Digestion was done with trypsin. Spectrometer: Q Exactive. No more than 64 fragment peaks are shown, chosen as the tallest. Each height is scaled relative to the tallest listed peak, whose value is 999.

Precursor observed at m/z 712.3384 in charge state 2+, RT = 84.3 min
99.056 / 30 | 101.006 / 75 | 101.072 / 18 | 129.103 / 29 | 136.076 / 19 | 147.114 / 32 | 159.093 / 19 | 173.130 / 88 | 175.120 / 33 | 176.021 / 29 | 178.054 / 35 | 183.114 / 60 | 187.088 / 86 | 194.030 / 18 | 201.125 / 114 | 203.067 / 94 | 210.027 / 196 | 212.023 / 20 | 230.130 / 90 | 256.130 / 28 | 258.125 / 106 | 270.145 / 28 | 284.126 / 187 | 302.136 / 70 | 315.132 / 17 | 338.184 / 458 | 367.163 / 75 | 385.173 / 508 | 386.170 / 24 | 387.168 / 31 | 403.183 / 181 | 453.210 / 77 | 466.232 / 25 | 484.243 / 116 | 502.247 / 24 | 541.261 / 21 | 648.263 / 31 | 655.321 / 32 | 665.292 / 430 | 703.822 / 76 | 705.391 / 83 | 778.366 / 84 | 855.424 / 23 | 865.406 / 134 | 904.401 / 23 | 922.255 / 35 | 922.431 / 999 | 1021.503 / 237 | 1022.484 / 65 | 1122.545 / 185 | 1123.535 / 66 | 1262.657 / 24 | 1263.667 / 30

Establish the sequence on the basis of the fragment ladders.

The precursor ion (m/z 712.3384, charge 2+) has a neutral mass of 1422.662 Da.

y series, read from the C-terminus, starting from water plus a proton (19.018):
y1 175.120: +156.102 = R
y2 338.184: +163.064 = Y
y3 453.210: +115.026 = D
y5 665.292: +212.082 = a gap that fits D + P (order open)
y6 778.366: +113.074 = L/I
y7 865.406: +87.040 = S
y8 922.431: +57.025 = G
y9 1021.503: +99.072 = V
y10 1122.545: +101.042 = T
From the end of the y ladder to the whole peptide (MH+): 301.12 = a gap that fits D + W (order open)

From the N-terminus, the b series, with one proton (1.007) as its origin:
b2 203.067: +202.060 = a gap that fits A + M, or D + S (order open)
b3 302.136: +99.069 = V
b4 403.183: +101.047 = T
b5 502.247: +99.064 = V

So far the sequence reads [gap 202.060]VTVGSL[gap 212.082]DYR, with masses in place of the unread parts. Read L as L or I.

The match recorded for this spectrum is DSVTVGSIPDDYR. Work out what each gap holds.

202.060: DS, 202.059 by calculation
212.082: PD, 212.080 by calculation
Whole peptide: calculated 1422.663 Da, measured 1422.662.

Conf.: 0.99
Peak identities:
m/z 922.43: y8+
m/z 385.17: b4-H2O+
m/z 338.18: y2+
m/z 665.29: y5+
m/z 1021.50: y9+
m/z 284.13: b3-H2O+
m/z 1122.55: y10+
m/z 403.18: b4+
m/z 865.41: y7+
m/z 484.24: b5-H2O+
m/z 201.13: int. VT
m/z 203.07: b2+
m/z 173.13: int. VT-CO
m/z 778.37: y6+
m/z 453.21: y3+
m/z 703.82: parent-NH3++
m/z 302.14: b3+
m/z 183.11: int. VT-H2O
m/z 175.12: y1+
m/z 648.26: y5-NH3+
m/z 502.25: b5+
m/z 541.26: b6-H2O+
m/z 136.08: immonium Y